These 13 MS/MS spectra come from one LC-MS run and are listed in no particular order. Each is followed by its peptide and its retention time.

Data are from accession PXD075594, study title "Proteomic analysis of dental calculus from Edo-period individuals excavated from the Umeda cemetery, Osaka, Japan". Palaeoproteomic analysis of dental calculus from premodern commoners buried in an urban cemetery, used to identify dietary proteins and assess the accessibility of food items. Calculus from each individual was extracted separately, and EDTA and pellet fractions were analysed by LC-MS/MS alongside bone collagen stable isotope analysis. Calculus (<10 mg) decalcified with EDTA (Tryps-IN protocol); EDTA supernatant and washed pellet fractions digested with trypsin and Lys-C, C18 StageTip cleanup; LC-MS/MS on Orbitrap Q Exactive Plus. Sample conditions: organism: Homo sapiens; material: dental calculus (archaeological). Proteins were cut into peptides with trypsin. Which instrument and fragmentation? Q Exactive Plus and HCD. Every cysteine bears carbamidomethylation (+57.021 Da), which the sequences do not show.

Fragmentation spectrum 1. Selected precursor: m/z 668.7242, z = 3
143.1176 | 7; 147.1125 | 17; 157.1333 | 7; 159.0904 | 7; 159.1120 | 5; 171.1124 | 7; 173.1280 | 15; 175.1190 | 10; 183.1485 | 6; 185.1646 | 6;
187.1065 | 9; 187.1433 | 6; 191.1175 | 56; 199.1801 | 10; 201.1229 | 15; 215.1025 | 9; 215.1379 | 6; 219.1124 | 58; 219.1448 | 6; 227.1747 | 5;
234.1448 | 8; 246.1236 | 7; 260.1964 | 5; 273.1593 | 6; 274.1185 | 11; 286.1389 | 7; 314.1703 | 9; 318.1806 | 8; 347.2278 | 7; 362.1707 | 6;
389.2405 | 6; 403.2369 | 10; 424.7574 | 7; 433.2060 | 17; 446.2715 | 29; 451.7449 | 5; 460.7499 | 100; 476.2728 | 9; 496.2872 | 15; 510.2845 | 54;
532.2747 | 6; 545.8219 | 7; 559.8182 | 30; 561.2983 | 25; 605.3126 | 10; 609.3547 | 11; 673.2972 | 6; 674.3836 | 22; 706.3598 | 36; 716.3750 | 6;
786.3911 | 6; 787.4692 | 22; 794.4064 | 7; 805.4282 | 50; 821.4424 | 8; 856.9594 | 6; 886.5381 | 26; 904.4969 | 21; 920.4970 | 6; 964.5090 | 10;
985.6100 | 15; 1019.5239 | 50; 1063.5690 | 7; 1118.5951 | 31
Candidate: RLVELGHDVVVLLDGITR
P(correct): 0.99
Alternatives: -
Fragment ions: y1 (175.12) | LDG internal (286.14) | DVV internal (314.17) | b7++ (403.24) | y4 (446.27) | b8-H2O++ (451.74) | b8++ (460.75) | b9++ (510.28) | b10++ (559.82) | y5 (561.30) | b11++ (609.35) | y6 (674.38) | y7 (787.47) | y8 (886.54) | b8 (920.50) | y9 (985.61)
tR = 101.6 min

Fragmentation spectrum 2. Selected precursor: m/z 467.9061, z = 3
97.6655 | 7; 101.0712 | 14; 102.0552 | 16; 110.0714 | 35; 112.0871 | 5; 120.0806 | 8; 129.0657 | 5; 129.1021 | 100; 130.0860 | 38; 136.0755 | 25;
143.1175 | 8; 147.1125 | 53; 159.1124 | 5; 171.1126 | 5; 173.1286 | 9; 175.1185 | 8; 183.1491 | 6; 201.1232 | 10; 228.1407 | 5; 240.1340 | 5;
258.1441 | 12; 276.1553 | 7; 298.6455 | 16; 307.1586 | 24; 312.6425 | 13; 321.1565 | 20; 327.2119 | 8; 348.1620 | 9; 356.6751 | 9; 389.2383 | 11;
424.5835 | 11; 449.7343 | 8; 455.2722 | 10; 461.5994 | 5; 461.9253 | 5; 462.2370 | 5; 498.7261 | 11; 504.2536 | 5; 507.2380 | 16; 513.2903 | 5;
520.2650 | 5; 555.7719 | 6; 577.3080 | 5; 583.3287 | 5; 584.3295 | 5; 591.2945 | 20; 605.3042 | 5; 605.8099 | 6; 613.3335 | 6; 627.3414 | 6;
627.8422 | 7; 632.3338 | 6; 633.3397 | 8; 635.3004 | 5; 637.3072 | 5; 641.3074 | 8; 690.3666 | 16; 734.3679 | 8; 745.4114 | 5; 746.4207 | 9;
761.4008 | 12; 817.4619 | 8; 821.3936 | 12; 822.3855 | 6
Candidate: KVM[Oxidation]EHAVSDLEK
P(correct): 0.99
Alternatives: -
Fragment ions: imm E (102.06) | imm H (110.07) | y1-H2O (129.10) | y1-NH3 (130.09) | AV-CO internal (143.12) | y1 (147.11) | AV internal (171.11) | y2-H2O (258.14) | y2 (276.16) | b5-NH3++ (312.64) | b5++ (321.16) | b6-NH3++ (348.16) | b6++ (356.68) | y3 (389.24) | b9-NH3++ (498.73) | b4 (504.25) | b9++ (507.24) | b5-CH4SO (577.31) | y5 (591.29) | y11-CH4SO++ (605.30) | y11-CH4SO++ M+1 (605.81) | y11++ (637.31) | b5 (641.31) | y6 (690.37) | y7 (761.40)
tR = 21.6 min

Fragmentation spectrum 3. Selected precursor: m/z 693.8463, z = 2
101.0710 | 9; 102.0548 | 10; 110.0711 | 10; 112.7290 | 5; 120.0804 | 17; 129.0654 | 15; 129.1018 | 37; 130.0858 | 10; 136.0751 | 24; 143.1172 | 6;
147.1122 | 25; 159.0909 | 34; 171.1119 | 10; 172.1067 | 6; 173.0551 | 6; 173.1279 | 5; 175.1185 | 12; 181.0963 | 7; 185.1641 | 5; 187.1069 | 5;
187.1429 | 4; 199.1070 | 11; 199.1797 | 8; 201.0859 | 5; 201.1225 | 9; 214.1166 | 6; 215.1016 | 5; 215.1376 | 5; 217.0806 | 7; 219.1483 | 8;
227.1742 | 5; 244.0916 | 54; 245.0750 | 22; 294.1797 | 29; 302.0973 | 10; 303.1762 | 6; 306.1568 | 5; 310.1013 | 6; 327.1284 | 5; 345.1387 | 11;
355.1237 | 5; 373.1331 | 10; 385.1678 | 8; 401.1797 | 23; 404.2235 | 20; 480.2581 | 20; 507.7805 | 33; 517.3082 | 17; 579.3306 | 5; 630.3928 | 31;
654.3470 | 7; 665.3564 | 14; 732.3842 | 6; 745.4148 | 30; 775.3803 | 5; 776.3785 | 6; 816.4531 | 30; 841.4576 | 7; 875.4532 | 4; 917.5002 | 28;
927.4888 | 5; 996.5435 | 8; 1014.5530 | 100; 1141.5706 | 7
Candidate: AGDEPTADLLTQR
P(correct): 0.99
Alternatives: -
Fragment ions: a2 (101.07) | imm E (102.05) | b2 (129.07) | PT-CO internal (171.11) | GD internal (173.06) | y1 (175.12) | PT-H2O internal (181.10) | LT-CO internal (187.14) | PT internal (199.11) | LL-CO internal (199.18) | LT internal (215.14) | DE-CO internal (217.08) | LL internal (227.17) | b3 (244.09) | DE internal (245.08) | GDE internal (302.10) | y2 (303.18) | a4 (345.14) | b4-H2O (355.12) | b4 (373.13) | PTAD internal (385.17) | y3 (404.22) | y9++ (507.78) | y4 (517.31) | y5 (630.39) | y6 (745.41) | y7 (816.45) | y8 (917.50) | y9-H2O (996.54) | y9 (1014.55)
tR = 64.3 min

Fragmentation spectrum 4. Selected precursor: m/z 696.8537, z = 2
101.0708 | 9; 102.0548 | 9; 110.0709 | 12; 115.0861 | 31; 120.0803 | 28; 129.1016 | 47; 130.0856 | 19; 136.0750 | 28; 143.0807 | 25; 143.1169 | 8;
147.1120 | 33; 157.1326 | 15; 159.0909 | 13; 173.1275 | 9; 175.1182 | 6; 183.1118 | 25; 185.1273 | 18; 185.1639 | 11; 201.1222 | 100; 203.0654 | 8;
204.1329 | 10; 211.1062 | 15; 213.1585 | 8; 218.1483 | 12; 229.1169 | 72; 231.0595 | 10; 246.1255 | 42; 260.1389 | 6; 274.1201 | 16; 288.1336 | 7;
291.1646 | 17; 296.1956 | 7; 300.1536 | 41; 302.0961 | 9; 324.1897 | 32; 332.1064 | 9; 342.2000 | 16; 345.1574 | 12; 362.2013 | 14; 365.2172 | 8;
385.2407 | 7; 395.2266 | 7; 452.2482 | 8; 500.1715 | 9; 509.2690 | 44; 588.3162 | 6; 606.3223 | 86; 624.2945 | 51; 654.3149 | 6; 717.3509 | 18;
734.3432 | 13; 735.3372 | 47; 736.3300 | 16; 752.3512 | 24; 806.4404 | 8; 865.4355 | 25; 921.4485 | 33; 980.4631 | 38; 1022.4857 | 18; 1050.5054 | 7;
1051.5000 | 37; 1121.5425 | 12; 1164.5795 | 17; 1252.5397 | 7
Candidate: EVLADIQDGSFAK
P(correct): 0.99
Alternatives: -
Fragment ions: imm Q (101.07) | a1 (102.05) | imm F (120.08) | y1-H2O (129.10) | y1-NH3 (130.09) | y1 (147.11) | LA-CO internal (157.13) | LA internal (185.13) | VL-CO internal (185.16) | a2 (201.12) | b2-H2O (211.11) | VL internal (213.16) | y2 (218.15) | b2 (229.12) | LAD internal (300.15) | b3-H2O (324.19) | b3 (342.20) | y3 (365.22) | b4-H2O (395.23) | y4 (452.25) | y5 (509.27) | y6 (624.29) | y7-H2O (734.34) | y7 (752.35) | y8 (865.44) | y9 (980.46) | y10 (1051.50) | y11 (1164.58)
Apparently also in the isolation window: AADDTWEPFASGK [z=2] - b2 (143.08) | y2 (204.13) | y3 (291.16) | y4 (362.20) | y6 (606.32) | y9 (1022.49) | y11 (1252.54)
tR = 75.4 min

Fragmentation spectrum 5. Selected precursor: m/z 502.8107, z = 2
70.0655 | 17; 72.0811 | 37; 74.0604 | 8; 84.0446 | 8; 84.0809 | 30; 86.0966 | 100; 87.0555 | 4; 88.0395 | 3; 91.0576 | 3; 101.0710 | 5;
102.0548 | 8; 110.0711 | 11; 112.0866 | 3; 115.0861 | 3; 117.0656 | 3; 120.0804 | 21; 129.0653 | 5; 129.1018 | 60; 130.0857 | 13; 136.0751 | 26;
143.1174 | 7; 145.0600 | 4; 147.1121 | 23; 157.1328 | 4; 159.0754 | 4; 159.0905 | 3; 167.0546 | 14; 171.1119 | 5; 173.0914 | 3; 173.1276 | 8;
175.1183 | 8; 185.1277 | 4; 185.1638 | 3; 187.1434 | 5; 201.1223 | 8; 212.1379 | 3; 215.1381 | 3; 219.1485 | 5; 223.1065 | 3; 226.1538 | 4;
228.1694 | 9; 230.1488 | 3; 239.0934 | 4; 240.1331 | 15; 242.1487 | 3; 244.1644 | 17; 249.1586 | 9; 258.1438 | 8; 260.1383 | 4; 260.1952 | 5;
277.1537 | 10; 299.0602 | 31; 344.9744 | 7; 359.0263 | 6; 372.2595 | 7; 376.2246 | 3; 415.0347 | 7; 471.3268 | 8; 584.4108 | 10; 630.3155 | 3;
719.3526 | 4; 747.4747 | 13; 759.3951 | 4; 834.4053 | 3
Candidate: GSIYIVKPK
P(correct): 0.99
Alternatives: -
Fragment ions: imm P (70.07) | imm V (72.08) | imm K-NH3 (84.08) | imm L/I (86.10) | a2 (117.07) | y1-H2O (129.10) | y1-NH3 (130.09) | imm Y (136.08) | b2 (145.06) | y1 (147.11) | SI-CO internal (173.13) | SI internal (201.12) | y2-H2O (226.15) | VK internal (228.17) | a3 (230.15) | b3-H2O (240.13) | y2 (244.16) | IY-CO internal (249.16) | b3 (258.14) | IY internal (277.15) | y3 (372.26) | YIV internal (376.22) | y4 (471.33) | y5 (584.41) | y6 (747.47)
tR = 42.4 min

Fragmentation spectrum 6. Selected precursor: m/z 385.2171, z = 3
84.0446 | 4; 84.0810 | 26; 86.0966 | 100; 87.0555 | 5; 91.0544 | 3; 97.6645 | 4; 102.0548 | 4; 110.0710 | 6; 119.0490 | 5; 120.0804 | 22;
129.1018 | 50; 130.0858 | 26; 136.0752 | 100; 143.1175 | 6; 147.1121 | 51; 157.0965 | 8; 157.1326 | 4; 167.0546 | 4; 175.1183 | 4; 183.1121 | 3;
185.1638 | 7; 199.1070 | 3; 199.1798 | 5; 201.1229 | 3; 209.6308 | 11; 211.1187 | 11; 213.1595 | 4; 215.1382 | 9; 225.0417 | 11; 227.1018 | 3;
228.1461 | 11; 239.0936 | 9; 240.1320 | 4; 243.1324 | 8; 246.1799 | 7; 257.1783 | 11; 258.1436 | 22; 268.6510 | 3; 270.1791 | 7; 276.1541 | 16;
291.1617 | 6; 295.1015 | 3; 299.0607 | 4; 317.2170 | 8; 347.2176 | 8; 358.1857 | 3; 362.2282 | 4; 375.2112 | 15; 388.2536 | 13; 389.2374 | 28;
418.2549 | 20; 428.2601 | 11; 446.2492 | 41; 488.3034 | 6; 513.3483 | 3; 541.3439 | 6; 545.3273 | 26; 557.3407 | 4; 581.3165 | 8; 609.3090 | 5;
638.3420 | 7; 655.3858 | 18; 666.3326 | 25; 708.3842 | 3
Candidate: ARFAYGVLEK
P(correct): 0.99
Alternatives: -
Fragment ions: imm E-H2O (84.04) | imm K-NH3 (84.08) | imm L/I (86.10) | imm E (102.05) | imm F (120.08) | y1-H2O (129.10) | y1-NH3 (130.09) | imm Y (136.08) | y1 (147.11) | GV internal (157.10) | VL-CO internal (185.16) | b2-NH3 (211.12) | VL internal (213.16) | LE-CO internal (215.14) | b2 (228.15) | LE internal (243.13) | y2-H2O (258.14) | GVL internal (270.18) | y2 (276.15) | a3 (347.22) | b3-NH3 (358.19) | b3 (375.21) | y3 (389.24) | a4 (418.25) | b4 (446.25) | y4 (488.30) | y5 (545.33) | a5 (581.32) | b5 (609.31) | a6 (638.34) | b6 (666.33) | y6 (708.38)
tR = 56.4 min

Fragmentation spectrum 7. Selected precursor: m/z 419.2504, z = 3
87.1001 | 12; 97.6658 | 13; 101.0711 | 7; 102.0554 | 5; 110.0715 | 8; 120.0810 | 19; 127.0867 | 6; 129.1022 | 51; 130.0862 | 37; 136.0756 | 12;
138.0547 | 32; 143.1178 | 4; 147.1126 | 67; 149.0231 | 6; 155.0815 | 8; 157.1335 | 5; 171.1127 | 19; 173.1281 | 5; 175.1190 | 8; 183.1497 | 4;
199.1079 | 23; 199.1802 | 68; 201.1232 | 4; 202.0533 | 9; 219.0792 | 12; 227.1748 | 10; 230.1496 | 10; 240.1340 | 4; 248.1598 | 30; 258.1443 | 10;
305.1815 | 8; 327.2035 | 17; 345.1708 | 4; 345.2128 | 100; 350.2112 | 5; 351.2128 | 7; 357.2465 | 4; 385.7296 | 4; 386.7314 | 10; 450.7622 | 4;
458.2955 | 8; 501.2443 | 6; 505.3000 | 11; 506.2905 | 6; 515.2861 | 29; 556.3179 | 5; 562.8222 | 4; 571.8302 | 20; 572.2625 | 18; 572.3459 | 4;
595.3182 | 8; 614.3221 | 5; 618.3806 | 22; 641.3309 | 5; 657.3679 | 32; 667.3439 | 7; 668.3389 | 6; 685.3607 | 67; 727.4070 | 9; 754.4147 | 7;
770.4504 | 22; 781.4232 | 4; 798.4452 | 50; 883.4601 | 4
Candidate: LIERNTAIPTK
P(correct): 0.99
Alternatives: -
Fragment ions: imm E (102.06) | y1-H2O (129.10) | y1-NH3 (130.09) | y1 (147.11) | PT-CO internal (171.11) | PT internal (199.11) | a2 (199.18) | b2 (227.17) | y2-H2O (230.15) | y2 (248.16) | y3-H2O (327.20) | y3 (345.21) | y8++ (450.76) | y4 (458.30) | y9++ (515.29) | y10-H2O++ (562.82) | y10++ (571.83) | b6 (727.41) | a7 (770.45) | b7-NH3 (781.42) | b7 (798.45)
tR = 36.3 min

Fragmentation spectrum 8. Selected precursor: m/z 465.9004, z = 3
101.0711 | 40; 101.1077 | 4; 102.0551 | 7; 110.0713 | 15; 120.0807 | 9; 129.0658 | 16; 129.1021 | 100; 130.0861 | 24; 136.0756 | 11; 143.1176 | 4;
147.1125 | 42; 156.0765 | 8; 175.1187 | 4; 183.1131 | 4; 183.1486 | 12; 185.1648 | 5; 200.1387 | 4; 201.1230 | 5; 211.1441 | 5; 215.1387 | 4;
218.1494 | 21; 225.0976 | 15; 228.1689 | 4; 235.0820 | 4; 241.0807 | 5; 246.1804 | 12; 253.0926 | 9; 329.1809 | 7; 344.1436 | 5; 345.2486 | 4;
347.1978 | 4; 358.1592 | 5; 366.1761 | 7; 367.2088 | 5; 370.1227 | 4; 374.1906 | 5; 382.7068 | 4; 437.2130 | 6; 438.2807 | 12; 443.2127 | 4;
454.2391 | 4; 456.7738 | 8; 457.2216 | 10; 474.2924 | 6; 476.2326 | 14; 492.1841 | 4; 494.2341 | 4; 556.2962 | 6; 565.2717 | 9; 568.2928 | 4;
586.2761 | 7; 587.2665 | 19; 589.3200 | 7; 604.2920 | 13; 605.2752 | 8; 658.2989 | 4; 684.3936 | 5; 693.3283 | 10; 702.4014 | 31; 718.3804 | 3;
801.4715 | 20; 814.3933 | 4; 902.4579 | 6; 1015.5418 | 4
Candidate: GADHLAQVQEEAK
P(correct): 0.99
Alternatives: -
Fragment ions: a2 (101.07) | imm K (101.11) | imm E (102.06) | imm H (110.07) | b2 (129.07) | y1-H2O (129.10) | y1-NH3 (130.09) | y1 (147.11) | y2-H2O (200.14) | y2-NH3 (201.12) | y2 (218.15) | DH-CO internal (225.10) | DH internal (253.09) | y3-H2O (329.18) | DHL internal (366.18) | ADHL internal (437.21) | y4 (476.23) | b5 (494.23) | b6 (565.27) | y10-NH3++ (568.29) | y5-H2O (586.28) | y5-NH3 (587.27) | y5 (604.29) | b7 (693.33) | y7-NH3 (814.39) | y8 (902.46) | y9 (1015.54)
tR = 32.0 min

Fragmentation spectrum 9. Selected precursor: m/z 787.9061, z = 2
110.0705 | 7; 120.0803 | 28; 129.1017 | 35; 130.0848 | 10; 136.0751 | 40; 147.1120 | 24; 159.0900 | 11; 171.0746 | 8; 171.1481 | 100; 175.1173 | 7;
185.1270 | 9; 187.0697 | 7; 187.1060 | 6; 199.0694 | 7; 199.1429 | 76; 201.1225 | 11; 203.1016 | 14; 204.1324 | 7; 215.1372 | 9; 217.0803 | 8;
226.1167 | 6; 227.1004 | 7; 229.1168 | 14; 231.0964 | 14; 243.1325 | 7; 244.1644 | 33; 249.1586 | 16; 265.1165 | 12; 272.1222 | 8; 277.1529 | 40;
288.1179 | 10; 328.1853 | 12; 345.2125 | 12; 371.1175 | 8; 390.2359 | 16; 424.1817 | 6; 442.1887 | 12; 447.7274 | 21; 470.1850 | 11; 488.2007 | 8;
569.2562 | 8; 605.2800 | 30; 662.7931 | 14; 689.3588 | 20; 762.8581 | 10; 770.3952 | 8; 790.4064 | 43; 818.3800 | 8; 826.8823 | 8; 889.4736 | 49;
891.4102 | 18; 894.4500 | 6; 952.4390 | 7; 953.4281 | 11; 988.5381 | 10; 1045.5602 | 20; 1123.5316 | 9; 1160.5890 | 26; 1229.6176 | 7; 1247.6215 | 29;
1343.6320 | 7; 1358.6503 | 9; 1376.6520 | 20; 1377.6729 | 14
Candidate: VVESDGVVTGTWTPK
P(correct): 0.99
Alternatives: -
Fragment ions: y1-H2O (129.10) | y1-NH3 (130.08) | y1 (147.11) | imm W (159.09) | a2 (171.15) | ES-H2O internal (199.07) | b2 (199.14) | VT internal (201.12) | ES internal (217.08) | VE internal (229.12) | y2 (244.16) | DGV internal (272.12) | b3 (328.19) | y3 (345.21) | b6-H2O (569.26) | y6 (689.36) | y7 (790.41) | y8 (889.47) | y9 (988.54) | y10 (1045.56) | y11 (1160.59) | y12-H2O (1229.62) | y12 (1247.62) | y13-H2O (1358.65) | y13 (1376.65)
tR = 71.0 min

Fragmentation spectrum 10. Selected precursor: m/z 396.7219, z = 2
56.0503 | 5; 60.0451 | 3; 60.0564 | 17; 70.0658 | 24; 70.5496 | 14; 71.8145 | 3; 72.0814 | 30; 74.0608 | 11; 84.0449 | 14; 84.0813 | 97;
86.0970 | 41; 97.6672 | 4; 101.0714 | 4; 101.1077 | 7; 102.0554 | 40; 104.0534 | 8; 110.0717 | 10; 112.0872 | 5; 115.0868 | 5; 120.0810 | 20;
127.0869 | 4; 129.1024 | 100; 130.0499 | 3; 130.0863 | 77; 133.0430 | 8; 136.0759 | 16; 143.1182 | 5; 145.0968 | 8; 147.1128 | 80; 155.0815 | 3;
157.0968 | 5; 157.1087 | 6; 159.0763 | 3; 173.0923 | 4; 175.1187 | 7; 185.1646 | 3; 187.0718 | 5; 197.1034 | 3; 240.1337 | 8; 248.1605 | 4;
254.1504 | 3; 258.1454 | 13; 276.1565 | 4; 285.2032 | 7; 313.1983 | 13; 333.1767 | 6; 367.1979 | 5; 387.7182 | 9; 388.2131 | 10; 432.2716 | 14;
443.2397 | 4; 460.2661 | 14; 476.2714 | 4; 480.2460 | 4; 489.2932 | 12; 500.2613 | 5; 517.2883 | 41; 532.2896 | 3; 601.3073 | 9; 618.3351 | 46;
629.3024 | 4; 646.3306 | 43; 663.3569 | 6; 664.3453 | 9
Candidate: RGVFGEK
P(correct): 0.95
Alternatives: -
Fragment ions: imm V (72.08) | imm E-H2O (84.04) | imm K-NH3 (84.08) | imm K (101.11) | imm E (102.06) | imm R-NH3 (112.09) | imm F (120.08) | y1-H2O (129.10) | y1-NH3 (130.09) | y1 (147.11) | GV internal (157.10) | GE-CO internal (159.08) | GE internal (187.07) | b2-NH3 (197.10) | y2-H2O (258.15) | y2 (276.16) | a3 (285.20) | b3 (313.20) | y3 (333.18) | p-H2O++ (387.72) | a4 (432.27) | b4-NH3 (443.24) | b4 (460.27) | y4 (480.25) | a5 (489.29) | b5-NH3 (500.26) | b5 (517.29) | a6 (618.34) | b6-NH3 (629.30) | b6 (646.33)
tR = 16.9 min

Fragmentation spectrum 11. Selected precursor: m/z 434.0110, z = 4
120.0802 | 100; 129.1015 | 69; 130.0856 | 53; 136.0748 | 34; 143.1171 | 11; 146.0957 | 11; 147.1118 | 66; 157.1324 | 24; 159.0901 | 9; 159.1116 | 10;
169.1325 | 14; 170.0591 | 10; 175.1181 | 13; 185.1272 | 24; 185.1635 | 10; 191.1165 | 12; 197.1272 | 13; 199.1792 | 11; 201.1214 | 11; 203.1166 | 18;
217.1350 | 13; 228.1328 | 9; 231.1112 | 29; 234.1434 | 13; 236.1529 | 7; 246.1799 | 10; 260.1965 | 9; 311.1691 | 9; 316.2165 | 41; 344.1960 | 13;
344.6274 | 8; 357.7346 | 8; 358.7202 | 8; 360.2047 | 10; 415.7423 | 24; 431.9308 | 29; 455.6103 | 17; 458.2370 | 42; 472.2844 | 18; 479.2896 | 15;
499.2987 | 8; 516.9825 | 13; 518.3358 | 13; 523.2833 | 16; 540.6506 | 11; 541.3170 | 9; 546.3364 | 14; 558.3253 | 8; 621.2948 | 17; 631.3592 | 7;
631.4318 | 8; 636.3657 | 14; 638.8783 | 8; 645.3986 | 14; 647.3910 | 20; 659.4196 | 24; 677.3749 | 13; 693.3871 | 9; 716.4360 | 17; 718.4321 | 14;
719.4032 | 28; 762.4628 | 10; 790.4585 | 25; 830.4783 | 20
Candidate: LLRYLMLNAGRVVSK
P(correct): 0.99
Alternatives: -
Fragment ions: y1-H2O (129.10) | y1-NH3 (130.09) | imm Y (136.07) | y1 (147.11) | a2 (199.18) | y2 (234.14) | y7++ (358.72) | y8++ (415.74) | y9++ (472.28) | y14+++ (540.65) | b4 (546.34) | y6 (645.40) | b5 (659.42) | y7 (716.44) | a6 (762.46) | b6 (790.46) | y8 (830.48)
tR = 87.2 min

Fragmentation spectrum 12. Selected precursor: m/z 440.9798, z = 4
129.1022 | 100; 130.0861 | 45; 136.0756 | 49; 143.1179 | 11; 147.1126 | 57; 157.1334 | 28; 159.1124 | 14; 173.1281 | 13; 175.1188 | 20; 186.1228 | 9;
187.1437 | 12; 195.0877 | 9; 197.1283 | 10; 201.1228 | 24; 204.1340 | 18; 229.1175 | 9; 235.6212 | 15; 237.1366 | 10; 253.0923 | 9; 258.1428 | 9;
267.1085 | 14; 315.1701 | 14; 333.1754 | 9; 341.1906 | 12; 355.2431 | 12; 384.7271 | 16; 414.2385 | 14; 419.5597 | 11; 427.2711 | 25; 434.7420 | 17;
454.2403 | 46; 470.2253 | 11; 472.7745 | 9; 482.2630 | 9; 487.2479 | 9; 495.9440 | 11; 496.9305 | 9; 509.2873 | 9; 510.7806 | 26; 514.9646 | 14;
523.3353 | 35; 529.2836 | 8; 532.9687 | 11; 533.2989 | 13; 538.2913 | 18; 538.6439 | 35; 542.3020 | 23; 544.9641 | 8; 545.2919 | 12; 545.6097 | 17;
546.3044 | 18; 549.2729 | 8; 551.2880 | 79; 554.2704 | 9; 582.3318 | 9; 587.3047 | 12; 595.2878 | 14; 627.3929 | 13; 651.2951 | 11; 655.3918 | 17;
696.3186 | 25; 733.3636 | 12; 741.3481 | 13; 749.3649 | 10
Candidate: RTGVQLHDLAAEHEGK
P(correct): 0.99
Alternatives: -
Fragment ions: y1-H2O (129.10) | y1-NH3 (130.09) | y1 (147.11) | y2-H2O (186.12) | y2 (204.13) | y4++ (235.62) | TGV internal (258.14) | y3-H2O (315.17) | y3 (333.18) | b4 (414.24) | b8++ (454.24) | b9++ (510.78) | b5 (542.30) | b10++ (546.30) | a6 (627.39) | b6 (655.39) | y7 (741.35)
tR = 34.0 min

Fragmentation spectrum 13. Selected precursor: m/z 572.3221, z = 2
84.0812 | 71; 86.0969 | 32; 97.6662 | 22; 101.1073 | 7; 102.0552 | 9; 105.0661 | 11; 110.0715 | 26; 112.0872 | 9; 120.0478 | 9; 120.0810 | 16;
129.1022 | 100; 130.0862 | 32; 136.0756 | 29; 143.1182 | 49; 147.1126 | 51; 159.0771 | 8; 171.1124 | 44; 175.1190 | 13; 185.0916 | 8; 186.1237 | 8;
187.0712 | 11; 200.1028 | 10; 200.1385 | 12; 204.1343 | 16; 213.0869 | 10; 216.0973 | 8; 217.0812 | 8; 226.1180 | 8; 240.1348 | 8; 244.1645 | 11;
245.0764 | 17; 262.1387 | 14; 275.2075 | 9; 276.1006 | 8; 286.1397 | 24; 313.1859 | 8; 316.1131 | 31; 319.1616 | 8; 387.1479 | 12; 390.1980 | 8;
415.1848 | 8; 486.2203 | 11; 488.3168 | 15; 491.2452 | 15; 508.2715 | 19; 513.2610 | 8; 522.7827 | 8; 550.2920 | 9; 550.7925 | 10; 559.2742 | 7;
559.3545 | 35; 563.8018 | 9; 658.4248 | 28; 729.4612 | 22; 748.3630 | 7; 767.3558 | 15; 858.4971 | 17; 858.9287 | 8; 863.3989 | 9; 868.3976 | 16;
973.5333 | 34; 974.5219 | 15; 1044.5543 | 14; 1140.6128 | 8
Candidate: VADEAVAAAAKK
P(correct): 0.99
Alternatives: -
Fragment ions: imm K-NH3 (84.08) | imm K (101.11) | imm E (102.06) | y1-H2O (129.10) | y1-NH3 (130.09) | a2 (143.12) | y1 (147.11) | b2 (171.11) | y2 (275.21) | b3 (286.14) | AVAA internal (313.19) | ADE internal (316.11) | ADEA internal (387.15) | b4 (415.18) | b5 (486.22) | y5 (488.32) | y11++ (522.78) | y6 (559.35) | p-NH3++ (563.80) | y7 (658.42) | y8 (729.46) | y9 (858.50) | y10 (973.53) | y11 (1044.55)
tR = 23.0 min